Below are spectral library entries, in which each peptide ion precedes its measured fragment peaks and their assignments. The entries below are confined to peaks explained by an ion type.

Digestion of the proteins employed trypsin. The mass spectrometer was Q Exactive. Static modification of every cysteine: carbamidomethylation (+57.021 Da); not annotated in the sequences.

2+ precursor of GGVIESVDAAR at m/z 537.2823
175.120 17 y(1)
186.124 35 a(3)
214.119 85 b(3)
215.140 16 internal-IE-CO
243.133 9 internal-IE
317.193 44 y(3)
432.221 12 y(4)
618.322 80 y(6)
729.353 10 y(7)-H2O
747.365 100 y(7)
860.449 52 y(8)
Probability: 0.99

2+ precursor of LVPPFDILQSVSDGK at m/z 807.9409
185.166 14 a(2)
186.124 3 y(2)-H2O
204.134 36 y(2)
213.160 10 b(2)
216.099 3 internal-QS
217.134 5 internal-PF-CO
242.150 2 internal-LQ
245.130 4 internal-PF
319.161 3 y(3)
360.155 14 internal-PFD
406.193 18 y(4)
457.210 23 internal-PPFD
505.264 3 y(5)
570.293 4 internal-PPFDI
592.295 11 y(6)
653.337 9 y(12)²⁺
683.379 7 internal-PPFDIL
701.865 100 y(13)²⁺
720.352 4 y(7)
833.433 10 y(8)
1061.539 9 y(10)
1208.622 8 y(11)
1305.676 10 y(12)
1402.707 7 y(13)
Probability: 0.99